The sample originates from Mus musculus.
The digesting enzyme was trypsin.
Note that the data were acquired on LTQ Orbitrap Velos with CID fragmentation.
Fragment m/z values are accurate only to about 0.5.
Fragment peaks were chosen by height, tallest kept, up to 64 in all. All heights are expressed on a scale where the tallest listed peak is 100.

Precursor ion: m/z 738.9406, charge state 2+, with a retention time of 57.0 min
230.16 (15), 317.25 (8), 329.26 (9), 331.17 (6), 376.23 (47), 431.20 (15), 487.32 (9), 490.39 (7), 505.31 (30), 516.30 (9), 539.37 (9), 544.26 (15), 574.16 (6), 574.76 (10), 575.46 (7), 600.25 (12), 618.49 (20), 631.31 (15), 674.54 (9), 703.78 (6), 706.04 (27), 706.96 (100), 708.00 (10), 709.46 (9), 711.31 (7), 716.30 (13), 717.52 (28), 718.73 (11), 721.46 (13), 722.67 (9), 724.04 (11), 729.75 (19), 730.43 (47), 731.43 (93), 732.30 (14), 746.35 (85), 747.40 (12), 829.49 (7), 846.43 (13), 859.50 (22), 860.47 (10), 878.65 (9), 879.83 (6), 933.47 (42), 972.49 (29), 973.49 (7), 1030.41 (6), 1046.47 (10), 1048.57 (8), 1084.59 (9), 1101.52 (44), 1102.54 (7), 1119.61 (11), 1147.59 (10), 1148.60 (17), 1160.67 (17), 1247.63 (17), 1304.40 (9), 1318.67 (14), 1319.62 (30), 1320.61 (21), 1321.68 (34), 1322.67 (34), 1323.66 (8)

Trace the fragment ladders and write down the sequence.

For the precursor at m/z 738.9406 in charge state 2+, the neutral mass is 1475.867 Da.

y series read C-terminus first; origin at water plus a proton (19.018):
y1 376.23: +357.21 = K(+229.16)
y2 505.31: +129.08 = E
y3 618.49: +113.18 = L/I
y4 731.43: +112.94 = L/I
y5 846.43: +115.00 = D
y6 933.47: +87.04 = S
y7 1046.47: +113.00 = L/I
y8 1160.67: +114.20 = N
Difference between MH+ and the last y ion: 316.20 = S with the terminal +229.16

In the b series, reading runs from the N-terminus and begins at a proton (1.007):
b1 317.25: +316.24 = S with the terminal +229.16
b2 431.20: +113.95 = N
b3 544.26: +113.06 = L/I
b4 631.31: +87.05 = S
b5 746.35: +115.04 = D
b6 859.50: +113.15 = L/I
b7 972.49: +112.99 = L/I
b8 1101.52: +129.03 = E
Last b ion to MH+ minus water: 357.34 = K(+229.16)

The match is the peptide [TMT6plex]-SNLSDLLEK[TMT6plex]. Its calculated mass is 1475.860 Da. Note that the steps do not separate L from I.

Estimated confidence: 0.99
Peak assignments:
y1	376.23
y2	505.31
y3	618.49
y4	731.43
y5	846.43
y6	933.47
y7	1046.47
y8	1160.67
b1	317.25
b2	431.20
b3	544.26
b4	631.31
b5	746.35
b6	859.50
b7	972.49
b8	1101.52
y2-H2O	487.32
y3-H2O	600.25
y5-NH3	829.49
b8-NH3	1084.59
a3	516.30
precursor-H2O^2	729.75
y4 M+1	732.30
b5 M+1	747.40
b6 M+1	860.47
b7 M+1	973.49
b8 M+1	1102.54